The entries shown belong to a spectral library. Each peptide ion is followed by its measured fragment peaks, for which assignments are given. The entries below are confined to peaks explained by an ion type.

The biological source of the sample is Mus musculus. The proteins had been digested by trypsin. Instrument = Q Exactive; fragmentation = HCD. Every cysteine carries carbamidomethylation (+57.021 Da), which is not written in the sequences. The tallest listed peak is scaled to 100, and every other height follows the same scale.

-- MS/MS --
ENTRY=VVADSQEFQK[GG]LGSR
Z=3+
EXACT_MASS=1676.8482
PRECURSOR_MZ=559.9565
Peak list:
120.08 , 9 <imm F>;
143.12 , 2 <VA-CO internal>;
159.08 , 2 <AD-CO internal>;
171.11 , 3 <VA internal>;
171.15 , 100 <a2+>;
175.12 , 8 <y1+>;
187.07 , 13 <AD internal>;
199.14 , 40 <b2+>;
216.10 , 13 <SQ internal>;
256.09 , 2 <ADS-H2O internal>;
258.11 , 2 <QE internal>;
262.15 , 9 <y2+>;
270.18 , 3 <b3+>;
274.10 , 2 <ADS internal>;
286.14 , 2 <VAD internal>;
319.17 , 41 <y3+>;
345.14 , 3 <SQE internal>;
385.21 , 2 <b4+>;
432.26 , 33 <y4+>;
460.17 , 2 <DSQE internal>;
594.81 , 6 <y9-H2O++>;
595.31 , 8 <y9-NH3++>;
647.33 , 10 <y10++>;
674.39 , 27 <y5+>;
704.85 , 4 <y11++>;
731.36 , 2 <y12-H2O++>;
731.84 , 2 <y12-NH3++>;
740.36 , 14 <y12++>;
785.42 , 3 <y6-NH3+>;
789.91 , 3 <y13++>;
802.46 , 28 <y6+>;
932.51 , 2 <y7-NH3+>;
949.52 , 45 <y7+>;
1078.56 , 33 <y8+>;
1206.61 , 2 <y9+>;
1293.66 , 3 <y10+>
P(correct): 0.99

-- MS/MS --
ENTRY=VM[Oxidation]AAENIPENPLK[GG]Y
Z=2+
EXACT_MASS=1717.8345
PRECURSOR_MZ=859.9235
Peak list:
136.07 , 11 <imm Y>;
219.08 , 12 <M[Oxidation]A internal>;
247.11 , 48 <b2+>;
318.15 , 37 <b3+>;
389.18 , 10 <b4+>;
424.22 , 59 <y2+>;
453.28 , 59 <PLK[GG] internal>;
632.27 , 14 <b6+>;
634.35 , 68 <y4+>;
681.36 , 18 <b7-CH4SO+>;
728.35 , 11 <y12-NH3++>;
745.36 , 65 <b7+>;
974.49 , 100 <y7+>
P(correct): 0.99

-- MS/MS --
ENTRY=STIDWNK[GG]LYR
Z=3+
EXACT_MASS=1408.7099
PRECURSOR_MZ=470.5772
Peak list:
136.08 , 12 <imm Y>;
159.09 , 64 <imm W>;
161.09 , 83 <a2+>;
171.08 , 14 <b2-H2O+>;
175.12 , 54 <y1+>;
189.09 , 59 <b2+>;
201.12 , 20 <ID-CO internal>;
229.12 , 19 <ID internal>;
274.12 , 26 <DW-CO internal>;
284.16 , 10 <b3-H2O+>;
301.13 , 4 <WN internal>;
302.11 , 12 <DW internal>;
321.16 , 3 <y2-NH3+>;
330.17 , 3 <TID internal>;
338.18 , 95 <y2+>;
347.20 , 9 <y4++>;
357.19 , 3 <NK[GG] internal>;
399.19 , 3 <b4-H2O+>;
433.25 , 8 <y3-H2O+>;
451.27 , 100 <y3+>;
488.76 , 4 <y6-NH3++>;
497.27 , 20 <y6++>;
554.78 , 17 <y7++>;
658.30 , 6 <DWNK[GG] internal>;
693.40 , 43 <y4+>;
790.42 , 16 <y5-NH3+>;
807.45 , 64 <y5+>;
976.50 , 4 <y6-NH3+>;
993.52 , 33 <y6+>;
1108.55 , 48 <y7+>
P(correct): 0.99